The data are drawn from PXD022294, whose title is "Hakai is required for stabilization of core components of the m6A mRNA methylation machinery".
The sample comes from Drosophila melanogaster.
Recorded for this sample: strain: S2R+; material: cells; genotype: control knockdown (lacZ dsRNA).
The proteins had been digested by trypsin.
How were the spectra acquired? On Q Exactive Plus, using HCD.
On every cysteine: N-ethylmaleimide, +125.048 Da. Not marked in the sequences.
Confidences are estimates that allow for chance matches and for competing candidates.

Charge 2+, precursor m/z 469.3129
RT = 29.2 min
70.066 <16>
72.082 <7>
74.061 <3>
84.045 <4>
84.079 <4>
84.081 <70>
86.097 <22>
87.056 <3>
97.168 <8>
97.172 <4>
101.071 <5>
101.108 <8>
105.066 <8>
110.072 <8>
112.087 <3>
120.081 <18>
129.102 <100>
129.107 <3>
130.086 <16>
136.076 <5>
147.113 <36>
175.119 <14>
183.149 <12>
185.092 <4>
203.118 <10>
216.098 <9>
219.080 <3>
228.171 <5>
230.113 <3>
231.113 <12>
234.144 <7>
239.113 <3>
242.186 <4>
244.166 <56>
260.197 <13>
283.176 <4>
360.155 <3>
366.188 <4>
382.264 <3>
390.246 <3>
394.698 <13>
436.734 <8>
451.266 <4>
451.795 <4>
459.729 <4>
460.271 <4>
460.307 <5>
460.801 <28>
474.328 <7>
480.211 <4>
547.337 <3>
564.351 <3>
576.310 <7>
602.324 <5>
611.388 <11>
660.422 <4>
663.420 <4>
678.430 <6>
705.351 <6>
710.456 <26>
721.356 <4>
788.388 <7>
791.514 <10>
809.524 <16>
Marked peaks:
72.082: imm(V)
74.061: imm(T)
84.081: imm(K-NH3)
86.097: imm(L/I)
101.108: a1
110.072: imm(H)
129.102: y1-H2O
130.086: y1-NH3
147.113: y1
228.171: b2
242.186: y2-H2O
260.197: y2
283.176: b5^2+
451.266: int. VHTI
460.307: prec-H2O^2+
460.801: prec-NH3^2+
474.328: y4
547.337: b5-H2O
611.388: y5
660.422: b6-H2O
678.430: b6
710.456: y6
791.514: b7
809.524: y7
Match: KVVHTILK
Est. probability: 0.99
Precursor mass error: -0.8 ppm | Explained intensity: 58% | Cleavages seen: 7 of 7